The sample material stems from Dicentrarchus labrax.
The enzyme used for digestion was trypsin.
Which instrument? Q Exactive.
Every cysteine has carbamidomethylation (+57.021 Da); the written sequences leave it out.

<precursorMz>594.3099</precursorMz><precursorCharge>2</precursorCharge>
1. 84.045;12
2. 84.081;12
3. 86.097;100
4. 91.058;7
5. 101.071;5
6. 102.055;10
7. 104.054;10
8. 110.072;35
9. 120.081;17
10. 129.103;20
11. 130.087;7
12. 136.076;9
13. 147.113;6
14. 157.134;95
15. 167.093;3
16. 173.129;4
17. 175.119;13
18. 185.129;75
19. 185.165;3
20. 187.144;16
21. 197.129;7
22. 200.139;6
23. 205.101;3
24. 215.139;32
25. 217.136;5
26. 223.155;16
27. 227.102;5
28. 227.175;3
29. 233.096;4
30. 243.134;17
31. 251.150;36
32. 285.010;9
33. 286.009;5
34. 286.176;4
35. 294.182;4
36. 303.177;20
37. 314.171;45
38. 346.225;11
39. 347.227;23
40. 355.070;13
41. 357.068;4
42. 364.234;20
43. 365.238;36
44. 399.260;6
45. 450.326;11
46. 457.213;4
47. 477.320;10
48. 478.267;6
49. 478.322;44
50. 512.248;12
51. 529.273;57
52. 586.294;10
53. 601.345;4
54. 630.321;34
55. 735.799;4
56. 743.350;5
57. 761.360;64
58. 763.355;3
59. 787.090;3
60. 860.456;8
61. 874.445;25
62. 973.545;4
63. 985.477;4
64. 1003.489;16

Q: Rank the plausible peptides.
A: ALEIMTPEQR
Match confidence: 0.99

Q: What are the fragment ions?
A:
- 86.097: Imm-L/I
- 157.134: a2
- 185.129: b2
- 761.360: y6
- 529.273: y4
- 314.171: b3
- 630.321: y5
- 215.139: int. LE-28
- 874.445: y7
- 303.177: y2
- 243.134: int. LE
- 1003.489: y8
- 175.119: y1
- 84.045: Imm-E-18
- 512.248: y4-17
- 102.055: Imm-E
- 104.054: Imm-M
- 743.350: y6-18
- 227.102: int. PE
- 101.071: Imm-Q
- 985.477: y8-18
- 286.176: a3
- 233.096: int. MT
- 205.101: int. MT-28

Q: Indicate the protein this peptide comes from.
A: Farnesyl pyrophosphate synthase (fdps, A0A8C4EZ64), residues 279 to 288.

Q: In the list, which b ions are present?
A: b2 and b3.

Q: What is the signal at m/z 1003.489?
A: m/z 1003.489 is assigned as y8, that is, the last 8 residues (EIMTPEQR), charge 1+.

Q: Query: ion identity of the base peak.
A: At m/z 86.097: Imm-L/I, corresponding to the immonium ion of leucine or isoleucine.